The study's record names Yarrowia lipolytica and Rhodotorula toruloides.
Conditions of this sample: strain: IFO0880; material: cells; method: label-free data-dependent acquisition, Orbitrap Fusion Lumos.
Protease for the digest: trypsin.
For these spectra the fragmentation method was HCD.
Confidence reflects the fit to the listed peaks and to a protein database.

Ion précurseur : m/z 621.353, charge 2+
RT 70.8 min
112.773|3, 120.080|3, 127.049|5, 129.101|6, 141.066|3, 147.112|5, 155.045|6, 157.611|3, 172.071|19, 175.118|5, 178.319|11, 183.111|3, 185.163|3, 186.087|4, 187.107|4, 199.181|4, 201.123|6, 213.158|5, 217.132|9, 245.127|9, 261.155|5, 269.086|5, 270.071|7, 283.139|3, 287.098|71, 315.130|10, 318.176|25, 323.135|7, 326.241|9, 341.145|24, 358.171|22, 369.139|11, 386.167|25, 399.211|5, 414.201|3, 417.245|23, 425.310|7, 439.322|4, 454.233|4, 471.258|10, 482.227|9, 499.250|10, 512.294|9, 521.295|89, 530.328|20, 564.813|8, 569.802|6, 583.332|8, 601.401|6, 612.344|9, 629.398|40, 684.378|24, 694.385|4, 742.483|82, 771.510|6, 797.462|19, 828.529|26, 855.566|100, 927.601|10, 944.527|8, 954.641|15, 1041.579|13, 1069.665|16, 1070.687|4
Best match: LSPFLTALSHR, probability 99%
Elemental formula: C57H92N16O15
Intensity explained: 22%
Cleavages seen: 9 of 10
Measured neutral mass: 1240.691 Da
Cleavage: one end was not made by the enzyme
Order not shown by the fragments: S9-H10
Assignments: 120.080 Imm-F; 175.118 y1; 183.111 b2-18; 201.123 b2; 399.211 y3; 512.294 y4; 521.295 y9(2+); 564.813 y10(2+); 583.332 y5; 612.344 prec-18(2+); 684.378 y6; 797.462 y7; 944.527 y8; 1041.579 y9